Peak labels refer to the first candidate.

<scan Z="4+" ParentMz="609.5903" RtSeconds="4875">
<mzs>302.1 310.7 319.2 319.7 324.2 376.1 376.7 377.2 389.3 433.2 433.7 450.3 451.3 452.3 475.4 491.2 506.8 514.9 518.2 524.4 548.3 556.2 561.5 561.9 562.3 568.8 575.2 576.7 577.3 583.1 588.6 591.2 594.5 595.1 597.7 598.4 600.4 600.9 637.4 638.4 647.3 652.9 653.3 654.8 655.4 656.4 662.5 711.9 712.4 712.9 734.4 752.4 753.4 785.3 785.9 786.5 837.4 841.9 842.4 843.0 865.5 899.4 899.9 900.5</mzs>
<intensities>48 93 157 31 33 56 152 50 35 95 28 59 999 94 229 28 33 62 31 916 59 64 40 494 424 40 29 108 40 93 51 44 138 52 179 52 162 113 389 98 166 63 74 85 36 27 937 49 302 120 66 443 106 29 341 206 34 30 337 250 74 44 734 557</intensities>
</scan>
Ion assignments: 451.3 (y1); 637.4 (y2); 319.2 (y2++); 752.4 (y3); 376.7 (y3++); 865.5 (y4); 837.4 (y8++); 491.2 (b2); 548.3 (b3); 647.3 (b4); 654.8 (b7++); 712.4 (b8++); 785.9 (b9++); 842.4 (b10++); 899.9 (b11++); 433.2 (y4++ or y1-H2O); 452.3 (y1 13C); 638.4 (y2 13C); 753.4 (y3 13C)
Possible peptides:
- [TMTpro]-ADGVDK[TMTpro]NDFLDWK[TMTpro] 0.99
Theoretical neutral mass: 2434.3314 Da
Precursor error: +0.3 ppm
Share of listed intensity explained: 43%
Backbone bonds with an ion: 10 of 12
Protein: Putative sugar binding secreted protein (KY5_2940, A0A291Q8S2)
Protein positions: 133-145
Observed mass: 2434.332 Da
Order not fixed by the main ion series: A1-D2, K6-N7

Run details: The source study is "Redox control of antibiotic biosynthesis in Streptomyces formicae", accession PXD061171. The sample originates from Streptomyces formicae. Conditions of this sample: material: whole-cell biomass; medium: SFM agar; time: 5 days growth. The proteins underwent trypsin digestion. Fragment spectra were generated by CID and measured on Orbitrap Eclipse. MS2 resolution: low (0.5 m/z tolerance).